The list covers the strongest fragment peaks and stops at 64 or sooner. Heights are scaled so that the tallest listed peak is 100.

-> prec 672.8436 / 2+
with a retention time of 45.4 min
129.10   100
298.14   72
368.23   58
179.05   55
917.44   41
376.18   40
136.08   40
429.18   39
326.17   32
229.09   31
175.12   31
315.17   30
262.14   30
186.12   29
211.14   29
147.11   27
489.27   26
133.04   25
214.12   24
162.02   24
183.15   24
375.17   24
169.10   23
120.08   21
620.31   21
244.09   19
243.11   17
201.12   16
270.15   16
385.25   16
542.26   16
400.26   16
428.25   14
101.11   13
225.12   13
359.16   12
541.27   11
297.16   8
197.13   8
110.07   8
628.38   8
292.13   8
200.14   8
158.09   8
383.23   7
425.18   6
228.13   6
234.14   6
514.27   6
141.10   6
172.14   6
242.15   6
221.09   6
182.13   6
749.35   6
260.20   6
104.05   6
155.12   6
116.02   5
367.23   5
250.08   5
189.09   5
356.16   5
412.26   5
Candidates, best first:
- KADLPAEMLNDK, probability 99%
PTMs: none
Molecular formula: C57H97N15O20S
Theoretical neutral mass: 1343.6755 Da
Mass error: -2.1 ppm
Intensity explained: 46%
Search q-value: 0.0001
Neutral mass: 1343.673 Da
Order not fixed by the main ion series: K1-A2, P5-A6
Assigned peaks:
| m/z | ion |
|---|---|
| 101.11 | a1 |
| 104.05 | immonium M |
| 129.10 | y1-18 |
| 147.11 | y1 |
| 172.14 | a2 |
| 182.13 | b2-18 |
| 200.14 | b2 |
| 262.14 | y2 |
| 297.16 | b3-18 |
| 298.14 | b3-17 |
| 315.17 | b3 |
| 326.17 | DLP internal |
| 359.16 | y3-17 |
| 376.18 | y3 |
| 400.26 | a4 |
| 428.25 | b4 |
| 429.18 | PAEM internal |
| 489.27 | y4 |
| 542.26 | PAEML internal |
| 620.31 | y5 |
| 749.35 | y6 |
| 917.44 | y8 |

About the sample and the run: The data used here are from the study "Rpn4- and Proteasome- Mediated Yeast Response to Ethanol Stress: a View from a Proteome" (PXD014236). Taxonomy: Saccharomyces cerevisiae. Sample details: medium: YPD. Enzyme used for proteolysis: trypsin. Analysis was carried out on Q Exactive HF.